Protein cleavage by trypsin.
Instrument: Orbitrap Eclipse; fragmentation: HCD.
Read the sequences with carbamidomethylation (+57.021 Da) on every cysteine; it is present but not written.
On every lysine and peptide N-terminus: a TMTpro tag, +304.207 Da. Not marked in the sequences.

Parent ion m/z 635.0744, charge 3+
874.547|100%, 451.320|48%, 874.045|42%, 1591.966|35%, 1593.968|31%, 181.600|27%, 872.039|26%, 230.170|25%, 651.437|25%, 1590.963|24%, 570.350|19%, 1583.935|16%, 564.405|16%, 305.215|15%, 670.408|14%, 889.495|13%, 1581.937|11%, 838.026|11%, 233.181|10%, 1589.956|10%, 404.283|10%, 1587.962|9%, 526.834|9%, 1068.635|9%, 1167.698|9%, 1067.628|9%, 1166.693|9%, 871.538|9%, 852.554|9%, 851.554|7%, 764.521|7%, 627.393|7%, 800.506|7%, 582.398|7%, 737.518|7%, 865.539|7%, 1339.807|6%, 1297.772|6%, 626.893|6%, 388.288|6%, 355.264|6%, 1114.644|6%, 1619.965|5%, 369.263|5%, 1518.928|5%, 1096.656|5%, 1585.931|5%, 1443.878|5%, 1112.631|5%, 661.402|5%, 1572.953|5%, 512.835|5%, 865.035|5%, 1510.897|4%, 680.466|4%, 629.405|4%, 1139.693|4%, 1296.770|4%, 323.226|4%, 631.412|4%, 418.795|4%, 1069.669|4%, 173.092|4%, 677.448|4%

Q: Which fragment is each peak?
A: 451.32 -> y1 | 564.41 -> y2 | 651.44 -> y3 | 764.52 -> y4 | 851.55 -> y5 | 1067.63 -> y7 | 1166.69 -> y8 | 737.52 -> b1 | 369.26 -> b1^2+ | 418.80 -> b2^2+ | 526.83 -> b4^2+ | 1139.69 -> b5 | 570.35 -> b5^2+ | 626.89 -> b6^2+ | 1339.81 -> b7 | 670.41 -> b7^2+ | 661.40 -> b7-H2O^2+ | 305.22 -> tag ion | 627.39 -> b6^2+ iso1 | 1068.64 -> y7 iso1 | 1167.70 -> y8 iso1

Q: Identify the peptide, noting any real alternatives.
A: KVSESLSLK, high

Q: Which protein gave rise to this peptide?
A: Alpha-2-macroglobulin (A2M, Q7SIH1, Bos taurus), residues 963 to 971.